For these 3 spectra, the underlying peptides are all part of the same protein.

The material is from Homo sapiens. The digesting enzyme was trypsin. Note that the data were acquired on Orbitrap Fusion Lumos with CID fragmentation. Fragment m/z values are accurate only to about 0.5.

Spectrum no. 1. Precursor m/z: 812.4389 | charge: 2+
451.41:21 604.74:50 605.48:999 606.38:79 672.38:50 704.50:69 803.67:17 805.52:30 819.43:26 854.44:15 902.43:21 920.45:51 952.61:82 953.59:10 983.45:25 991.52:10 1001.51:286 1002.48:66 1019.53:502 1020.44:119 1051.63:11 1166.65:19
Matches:
1. DWGVDVFTVPGK[+304.2071] 99%
Peaks accounted for: 451.41: y1; 605.48: y3; 606.38: y3 M+1; 672.38: b6; 704.50: y4; 805.52: y5; 819.43: b7; 902.43: b8-H2O; 920.45: b8; 952.61: y6; 953.59: y6 M+1; 1001.51: b9-H2O; 1002.48: b9-H2O M+1; 1019.53: b9; 1020.44: b9 M+1

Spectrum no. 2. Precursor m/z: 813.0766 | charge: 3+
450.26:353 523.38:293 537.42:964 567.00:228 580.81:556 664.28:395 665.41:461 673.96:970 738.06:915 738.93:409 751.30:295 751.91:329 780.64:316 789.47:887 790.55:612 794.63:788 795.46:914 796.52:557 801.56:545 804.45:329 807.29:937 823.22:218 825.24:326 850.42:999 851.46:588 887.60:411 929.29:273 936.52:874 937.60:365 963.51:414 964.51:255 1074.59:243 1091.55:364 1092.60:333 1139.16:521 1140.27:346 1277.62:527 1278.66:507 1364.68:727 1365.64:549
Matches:
1. [+304.2071]-LANGEFHSGEQLGETLGMSR 99%
Peaks accounted for: 450.26: y4; 580.81: b8^2; 664.28: y6; 738.06: b11^2; 751.30: y14^2; 789.47: b5; 794.63: b12^2; 807.29: p-H2O^3; 823.22: b13^2; 825.24: y15^2; 850.42: y8; 851.46: y8 M+1; 887.60: b14^2; 929.29: b15-H2O^2 or b15-NH3^2; 936.52: b6; 937.60: b6 M+1; 963.51: y9; 964.51: y9 M+1; 1074.59: y10-NH3; 1091.55: y10; 1277.62: y12; 1278.66: y12 M+1; 1364.68: y13; 1365.64: y13 M+1

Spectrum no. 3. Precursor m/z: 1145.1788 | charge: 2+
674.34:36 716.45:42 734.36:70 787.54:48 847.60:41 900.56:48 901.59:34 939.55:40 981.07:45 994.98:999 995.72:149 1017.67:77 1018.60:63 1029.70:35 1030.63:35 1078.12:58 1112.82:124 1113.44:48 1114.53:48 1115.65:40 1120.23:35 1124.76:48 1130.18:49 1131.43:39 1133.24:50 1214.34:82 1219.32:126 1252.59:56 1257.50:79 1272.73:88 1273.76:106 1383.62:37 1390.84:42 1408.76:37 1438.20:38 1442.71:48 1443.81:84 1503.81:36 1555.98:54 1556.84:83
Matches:
1. [+304.2071]-QGALLLEQDGIIK[+304.2071]PW 99%
Peaks accounted for: 674.34: b4; 716.45: y3-H2O; 734.36: y3; 787.54: b5; 847.60: y4; 900.56: b6; 901.59: b6 M+1; 994.98: b13^2; 1017.67: y6; 1018.60: y6 M+1; 1029.70: b7; 1272.73: b9; 1442.71: b11; 1555.98: b12

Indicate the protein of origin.
Bifunctional ligase/repressor BirA (birA, P06709, Escherichia coli).

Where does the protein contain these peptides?
LANGEFHSGEQLGETLGMSR (14-33), DWGVDVFTVPGK (45-56), QGALLLEQDGIIKPW (295-309).

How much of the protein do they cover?
The peptides include 47 of the 321 residues of the protein (15%).